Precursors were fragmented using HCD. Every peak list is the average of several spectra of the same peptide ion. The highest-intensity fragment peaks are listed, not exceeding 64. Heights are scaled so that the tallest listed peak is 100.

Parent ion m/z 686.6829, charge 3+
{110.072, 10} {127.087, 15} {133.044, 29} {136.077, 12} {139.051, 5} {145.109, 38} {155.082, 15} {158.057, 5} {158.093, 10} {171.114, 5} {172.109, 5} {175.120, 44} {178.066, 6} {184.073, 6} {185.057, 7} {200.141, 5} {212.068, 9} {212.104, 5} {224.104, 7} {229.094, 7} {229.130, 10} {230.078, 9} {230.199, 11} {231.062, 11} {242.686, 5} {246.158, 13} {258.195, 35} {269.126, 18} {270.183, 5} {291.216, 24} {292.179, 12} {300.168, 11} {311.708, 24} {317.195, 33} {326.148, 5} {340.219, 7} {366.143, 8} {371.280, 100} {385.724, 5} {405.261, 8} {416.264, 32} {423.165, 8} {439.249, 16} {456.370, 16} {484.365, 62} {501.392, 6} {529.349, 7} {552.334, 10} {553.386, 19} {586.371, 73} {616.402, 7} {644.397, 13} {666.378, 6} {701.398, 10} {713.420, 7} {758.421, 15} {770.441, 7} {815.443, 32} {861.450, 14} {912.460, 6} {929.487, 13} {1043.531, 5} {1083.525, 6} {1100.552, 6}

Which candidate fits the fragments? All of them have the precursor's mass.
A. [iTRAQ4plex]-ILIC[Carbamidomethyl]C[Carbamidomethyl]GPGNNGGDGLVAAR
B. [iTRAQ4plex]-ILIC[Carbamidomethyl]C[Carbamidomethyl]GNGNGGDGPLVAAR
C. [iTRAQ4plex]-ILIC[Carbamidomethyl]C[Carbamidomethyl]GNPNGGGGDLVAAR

A = [iTRAQ4plex]-ILIC[Carbamidomethyl]C[Carbamidomethyl]GPGNNGGDGLVAAR. Count of matched b and y ions: 17 for A, 12 for B and 14 for C.

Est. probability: 0.99
Peak assignments: {"y1": 175.120, "y2": 246.158, "y3": 317.195, "y4": 416.264, "y5": 529.349, "y6": 586.371, "y7": 701.398, "y8": 758.421, "y9": 815.443, "y10": 929.487, "y11": 1043.531, "y12": 1100.552, "b1": 258.195, "b2": 371.280, "b3": 484.365, "b4": 644.397, "b6": 861.450, "y1-NH3": 158.093, "y2-NH3": 229.130, "y3-NH3": 300.168, "y10-NH3": 912.460, "y12-NH3": 1083.525, "a1": 230.199, "a3": 456.370, "a4": 616.402, "internal-GP-CO": 127.087, "internal-GP": 155.082, "internal-GL": 171.114, "internal-GPG": 212.104, "internal-NN": 229.094, "internal-GGD": 230.078, "internal-PGN": 269.126, "internal-GLV": 270.183, "internal-GPGN": 326.148, "imm C(cam)": 133.044, "tag ion": 145.109}